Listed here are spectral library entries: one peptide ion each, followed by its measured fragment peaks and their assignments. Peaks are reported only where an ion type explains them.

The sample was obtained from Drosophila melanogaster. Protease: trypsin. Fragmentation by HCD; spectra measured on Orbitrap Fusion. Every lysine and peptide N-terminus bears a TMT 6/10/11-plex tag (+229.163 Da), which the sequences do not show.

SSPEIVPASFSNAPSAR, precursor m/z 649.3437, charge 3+
[120.081,3] "imm. F"
[141.103,11] "internal-PA-28"
[169.098,12] "internal-PA"
[175.119,6] "y1"
[207.113,3] "y4-17^2"
[230.171,6] "whole tag"
[235.108,2] "internal-SF"
[238.119,7] "internal-PAS-18"
[256.130,10] "internal-PAS"
[317.203,5] "b1"
[376.240,3] "a2"
[386.224,2] "b2-18"
[404.235,16] "b2"
[413.215,10] "y4-17"
[430.242,17] "y4"
[484.252,2] "y5-17"
[552.776,2] "y11^2"
[598.296,2] "y6-17"
[602.336,13] "a4"
[615.323,9] "y6"
[630.331,100] "b4"
[702.355,22] "y7"
[715.421,21] "a5"
[743.416,66] "b5"
[814.490,6] "a6"
[842.485,25] "b6"
[849.424,11] "y8"
[918.446,2] "y9-18"
[936.456,25] "y9"
[1007.494,14] "y10"
[1086.536,3] "y11-18"
[1104.546,39] "y11"
Chance of being right: 99%

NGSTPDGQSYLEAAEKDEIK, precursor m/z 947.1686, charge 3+
[136.075,16] "imm. Y"
[230.170,100] "whole tag"
[316.217,9] "a1"
[344.212,28] "b1"
[376.275,44] "y1"
[398.166,13] "internal-PDGQ"
[401.233,13] "b2"
[460.270,11] "a3"
[488.265,35] "b3"
[489.358,20] "y2"
[545.846,13] "y5^2"
[561.318,27] "a4"
[571.302,9] "b4-18"
[589.313,61] "b4"
[618.401,36] "y3"
[645.886,9] "y7^2"
[681.404,18] "y8^2"
[733.427,18] "y4"
[745.925,8] "y9^2"
[801.392,56] "b6"
[858.413,12] "b7"
[941.498,12] "p-17^3"
[986.473,17] "b8"
[1020.054,16] "y14^2"
[1055.493,10] "b9-18"
[1073.503,12] "b9"
[1090.686,10] "y5"
[1126.093,9] "y16^2"
[1126.594,21] "y16^2+i"
[1219.728,8] "y6"
[1290.765,11] "y7"
[1361.799,11] "y8"
[1478.691,10] "b12"
Chance of being right: 99%

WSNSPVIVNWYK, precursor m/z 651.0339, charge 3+
[159.092,21] "imm. W"
[169.134,6] "internal-PV-28"
[185.165,4] "internal-VI-28"
[197.129,5] "internal-PV"
[213.160,3] "internal-VI"
[214.119,4] "internal-VN"
[230.170,27] "whole tag"
[273.135,8] "internal-NW-28"
[301.129,3] "internal-NW"
[354.699,4] "y3-17^2"
[376.276,58] "y1"
[416.250,9] "b1"
[503.282,7] "b2"
[539.339,84] "y2"
[617.325,20] "b3"
[676.362,12] "a4"
[686.346,37] "b4-18"
[704.357,74] "b4"
[725.419,32] "y3"
[783.400,4] "b5-18"
[801.410,5] "b5"
[822.435,11] "y4-17"
[839.462,33] "y4"
[872.484,32] "a6"
[900.479,100] "b6"
[921.504,8] "y5-17"
[938.531,12] "y5"
[985.568,8] "a7"
[1013.562,27] "b7"
[1034.588,3] "y6-17"
[1112.631,5] "b8"
[1226.674,5] "b9"
Chance of being right: 99%

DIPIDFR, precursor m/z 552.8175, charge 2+
[120.081,7] "imm. F"
[158.093,5] "y1-17"
[175.119,14] "y1"
[183.150,2] "internal-IP-28"
[211.145,1] "internal-IP"
[230.171,8] "whole tag"
[305.161,9] "y2-17"
[322.188,100] "y2"
[326.171,5] "internal-PID"
[345.198,37] "b1"
[420.189,2] "y3-17"
[430.287,15] "a2"
[458.282,32] "b2"
[555.336,5] "b3"
[630.326,2] "y5-17"
[640.425,3] "a4"
[647.353,6] "y5"
[668.420,5] "b4"
[760.438,12] "y6"
[783.448,38] "b5"
Chance of being right: 99%